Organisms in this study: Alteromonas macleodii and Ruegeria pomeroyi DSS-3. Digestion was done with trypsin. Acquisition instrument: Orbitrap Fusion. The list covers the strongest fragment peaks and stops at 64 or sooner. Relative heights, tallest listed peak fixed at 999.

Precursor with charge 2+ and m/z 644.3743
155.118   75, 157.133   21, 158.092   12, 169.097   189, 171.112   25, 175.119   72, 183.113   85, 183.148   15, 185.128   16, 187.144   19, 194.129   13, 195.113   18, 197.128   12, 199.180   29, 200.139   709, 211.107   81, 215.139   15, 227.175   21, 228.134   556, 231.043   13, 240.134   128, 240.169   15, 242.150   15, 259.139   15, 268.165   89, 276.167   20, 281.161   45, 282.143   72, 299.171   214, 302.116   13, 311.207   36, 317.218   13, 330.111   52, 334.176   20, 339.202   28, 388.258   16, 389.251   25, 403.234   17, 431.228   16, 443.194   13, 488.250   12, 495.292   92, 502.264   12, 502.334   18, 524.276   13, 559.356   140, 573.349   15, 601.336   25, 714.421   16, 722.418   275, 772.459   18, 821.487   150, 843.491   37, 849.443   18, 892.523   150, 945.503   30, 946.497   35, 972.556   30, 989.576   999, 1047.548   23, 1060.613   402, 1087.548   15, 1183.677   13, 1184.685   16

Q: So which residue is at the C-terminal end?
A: Arginine, i.e. R.

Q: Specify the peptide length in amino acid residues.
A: The peptide has 12 residues.

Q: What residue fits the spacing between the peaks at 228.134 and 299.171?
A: A difference of 71.037 is observed; it matches alanine (A), residue mass 71.037.

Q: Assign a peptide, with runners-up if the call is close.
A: NIAPAVYGLLTR - 99%

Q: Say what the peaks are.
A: y9 at 989.576; a2 at 200.139; b2 at 228.134; y10 at 1060.613; y6 at 722.418; b3 at 299.171; int(AP) at 169.097; y7 at 821.487; y8 at 892.523; y5 at 559.356; int(APA) at 240.134; y9++ at 495.292; int(PAV) at 268.165; b2-NH3 at 211.107; y1 at 175.119; b3-NH3 at 282.143; b3-H2O at 281.161; y9-NH3 at 972.556; int(LL-CO) at 199.180; int(APAV) at 339.202; int(PAVYGL) at 601.336; int(AV) at 171.112; y3 at 389.251; int(IA-CO) at 157.133; int(LL) at 227.175; y2 at 276.167; int(AVY) at 334.176; int(LT-CO) at 187.144; y4 at 502.334; int(IA) at 185.128; int(PAVY) at 431.228; y2-NH3 at 259.139; int(LT) at 215.139; int(LT-H2O) at 197.128; int(PAVYG) at 488.250; y1-NH3 at 158.092

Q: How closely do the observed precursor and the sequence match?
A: The calculated m/z is 644.3746, so the error is -0.5 ppm.

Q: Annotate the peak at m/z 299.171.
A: At m/z 299.171: b3, corresponding to the first 3 residues (NIA), charge 1+.

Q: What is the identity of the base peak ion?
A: Ion: y9. m/z: 989.576. Corresponds to the last 9 residues (PAVYGLLTR), charge 1+.

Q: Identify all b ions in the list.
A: b2 and b3.